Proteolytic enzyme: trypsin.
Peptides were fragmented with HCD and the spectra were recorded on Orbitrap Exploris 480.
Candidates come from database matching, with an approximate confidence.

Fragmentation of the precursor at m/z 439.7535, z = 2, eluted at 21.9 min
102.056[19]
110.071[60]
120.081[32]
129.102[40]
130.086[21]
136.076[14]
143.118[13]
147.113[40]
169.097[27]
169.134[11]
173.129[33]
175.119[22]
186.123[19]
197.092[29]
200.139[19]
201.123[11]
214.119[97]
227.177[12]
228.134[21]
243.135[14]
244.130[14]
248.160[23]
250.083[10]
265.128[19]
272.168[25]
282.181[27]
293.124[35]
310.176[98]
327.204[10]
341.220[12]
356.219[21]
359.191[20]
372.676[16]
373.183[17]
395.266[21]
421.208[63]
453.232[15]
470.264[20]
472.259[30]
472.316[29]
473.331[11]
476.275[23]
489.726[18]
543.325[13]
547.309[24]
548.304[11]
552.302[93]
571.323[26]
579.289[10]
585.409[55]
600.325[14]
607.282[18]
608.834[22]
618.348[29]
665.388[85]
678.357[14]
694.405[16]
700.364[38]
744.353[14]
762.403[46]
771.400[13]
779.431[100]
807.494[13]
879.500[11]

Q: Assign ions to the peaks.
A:
102.06 → immonium E
129.10 → y1-H2O
130.09 → y1-NH3
136.08 → immonium Y
147.11 → y1
186.12 → a2
197.09 → b2-NH3
214.12 → b2
310.18 → y2
327.20 → b3
341.22 → int NII
356.22 → int IIE
421.21 → y3-H2O
470.26 → int NIIE
552.30 → y4
665.39 → y5
762.40 → y6-NH3
779.43 → y6

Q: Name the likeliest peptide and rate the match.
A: VNIIEYK
Assignment confidence: 0.99
Other candidates: nothing close
Apparently also in the isolation window: SIRDVEAAVETK [z=3] - b2 201.12, y2 248.16, y4 476.28, y5 547.31, b5 571.32, y6 618.35, b6 700.36, b7 771.40